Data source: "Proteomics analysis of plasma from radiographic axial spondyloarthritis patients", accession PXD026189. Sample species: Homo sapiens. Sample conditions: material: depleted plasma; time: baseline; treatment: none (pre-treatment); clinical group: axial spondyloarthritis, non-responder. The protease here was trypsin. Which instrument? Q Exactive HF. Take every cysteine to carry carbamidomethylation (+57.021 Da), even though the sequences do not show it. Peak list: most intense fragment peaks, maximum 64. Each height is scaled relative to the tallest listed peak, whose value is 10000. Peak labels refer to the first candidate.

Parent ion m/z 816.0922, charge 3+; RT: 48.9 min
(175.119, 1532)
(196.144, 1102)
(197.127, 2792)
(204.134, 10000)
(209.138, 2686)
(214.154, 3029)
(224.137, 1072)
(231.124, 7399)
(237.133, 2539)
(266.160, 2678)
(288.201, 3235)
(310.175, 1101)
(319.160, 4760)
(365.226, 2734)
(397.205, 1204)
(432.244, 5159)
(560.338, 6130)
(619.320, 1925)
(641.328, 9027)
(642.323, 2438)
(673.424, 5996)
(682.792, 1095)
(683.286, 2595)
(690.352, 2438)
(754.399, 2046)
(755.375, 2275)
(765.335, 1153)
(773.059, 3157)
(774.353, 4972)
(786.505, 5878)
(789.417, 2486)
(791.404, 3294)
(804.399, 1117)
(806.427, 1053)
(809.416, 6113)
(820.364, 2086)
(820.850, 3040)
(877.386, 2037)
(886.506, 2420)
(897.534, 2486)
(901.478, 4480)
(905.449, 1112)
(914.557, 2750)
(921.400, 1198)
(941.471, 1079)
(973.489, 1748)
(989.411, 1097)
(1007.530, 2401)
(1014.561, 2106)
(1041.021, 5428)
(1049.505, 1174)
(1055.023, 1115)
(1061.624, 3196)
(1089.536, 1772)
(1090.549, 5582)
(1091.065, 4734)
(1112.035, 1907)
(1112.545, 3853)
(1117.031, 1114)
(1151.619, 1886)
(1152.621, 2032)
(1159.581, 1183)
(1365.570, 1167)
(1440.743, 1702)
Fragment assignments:
310.18 y2
397.21 y3
641.33 y5
754.40 y6
901.48 y7
1014.56 y8
1151.62 y9
1041.02 y17++
1090.55 y18++
773.06 y19+++
266.16 b2
365.23 b3
619.32 b6-NH3
1152.62 y9 iso1
Peptide: KHVAEAICKEQHLFLPFSYK at M+1
Certainty: low
Next best: KHVAEAICKEQ[Deamidated]HLFLPFSYK (very low)
Protein: Apolipoprotein B-100 (APOB, P04114)